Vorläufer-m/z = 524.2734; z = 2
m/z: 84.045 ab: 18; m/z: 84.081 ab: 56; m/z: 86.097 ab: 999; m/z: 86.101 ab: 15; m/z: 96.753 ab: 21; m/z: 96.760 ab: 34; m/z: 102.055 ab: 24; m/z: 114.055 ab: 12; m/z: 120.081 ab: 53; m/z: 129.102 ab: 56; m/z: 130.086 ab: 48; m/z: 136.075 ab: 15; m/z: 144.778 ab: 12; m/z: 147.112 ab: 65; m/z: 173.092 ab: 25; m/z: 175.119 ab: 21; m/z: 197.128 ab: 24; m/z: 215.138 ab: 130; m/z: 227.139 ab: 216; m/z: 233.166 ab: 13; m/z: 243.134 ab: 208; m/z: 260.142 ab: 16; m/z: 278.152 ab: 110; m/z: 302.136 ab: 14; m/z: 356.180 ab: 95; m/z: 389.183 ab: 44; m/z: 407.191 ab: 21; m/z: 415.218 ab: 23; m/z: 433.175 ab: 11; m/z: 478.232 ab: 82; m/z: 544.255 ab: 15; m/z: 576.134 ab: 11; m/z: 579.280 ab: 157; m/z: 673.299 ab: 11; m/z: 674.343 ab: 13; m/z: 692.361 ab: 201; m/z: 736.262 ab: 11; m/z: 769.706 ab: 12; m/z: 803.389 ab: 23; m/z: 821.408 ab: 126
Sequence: [+42.0106]-ALELTAEMK (prob. 99%)
Formula: C45H78N10O16S; Calculated monoisotopic mass: 1046.5318 Da; Precursor mass error: +0.4 ppm; Explained intensity: 92%; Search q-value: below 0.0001; Precursor neutral mass: 1046.532 Da; Residues whose order the peaks leave open: none
Fragment ions:
m/z: 84.045 ab: 18 assignment: E-H2O immonium; m/z: 84.081 ab: 56 assignment: K-NH3 immonium; m/z: 86.097 ab: 999 assignment: L/I immonium; m/z: 86.101 ab: 15 assignment: ?; m/z: 96.753 ab: 21 assignment: ?; m/z: 96.760 ab: 34 assignment: ?; m/z: 102.055 ab: 24 assignment: E immonium; m/z: 114.055 ab: 12 assignment: b1; m/z: 120.081 ab: 53 assignment: ?; m/z: 129.102 ab: 56 assignment: y1-H2O; m/z: 130.086 ab: 48 assignment: y1-NH3; m/z: 136.075 ab: 15 assignment: ?; m/z: 144.778 ab: 12 assignment: ?; m/z: 147.112 ab: 65 assignment: y1; m/z: 173.092 ab: 25 assignment: int(TA); m/z: 175.119 ab: 21 assignment: ?; m/z: 197.128 ab: 24 assignment: int(LT-H2O); m/z: 215.138 ab: 130 assignment: int(LT); m/z: 227.139 ab: 216 assignment: b2; m/z: 233.166 ab: 13 assignment: ?; m/z: 243.134 ab: 208 assignment: int(LE); m/z: 260.142 ab: 16 assignment: y2-H2O; m/z: 278.152 ab: 110 assignment: y2; m/z: 302.136 ab: 14 assignment: int(TAE); m/z: 356.180 ab: 95 assignment: b3; m/z: 389.183 ab: 44 assignment: y3-H2O; m/z: 407.191 ab: 21 assignment: y3; m/z: 415.218 ab: 23 assignment: int(ELTA); m/z: 433.175 ab: 11 assignment: int(TAEM); m/z: 478.232 ab: 82 assignment: y4; m/z: 544.255 ab: 15 assignment: ?; m/z: 576.134 ab: 11 assignment: ?; m/z: 579.280 ab: 157 assignment: y5; m/z: 673.299 ab: 11 assignment: ?; m/z: 674.343 ab: 13 assignment: y6-H2O; m/z: 692.361 ab: 201 assignment: y6; m/z: 736.262 ab: 11 assignment: ?; m/z: 769.706 ab: 12 assignment: ?; m/z: 803.389 ab: 23 assignment: y7-H2O; m/z: 821.408 ab: 126 assignment: y7

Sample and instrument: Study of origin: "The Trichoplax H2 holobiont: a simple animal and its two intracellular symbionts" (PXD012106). Biological source: Trichoplax sp. H2. Metaproteomics of whole Trichoplax H2 animals hosting two intracellular bacterial symbionts. Pooled samples of 10 or 30 individuals were analysed to characterise symbiont physiology. No experimental contrast between conditions is designed. Experimental condition: material: whole animals. Proteins were subjected to digestion with trypsin. Spectra were acquired by HCD fragmentation; the instrument was Q Exactive.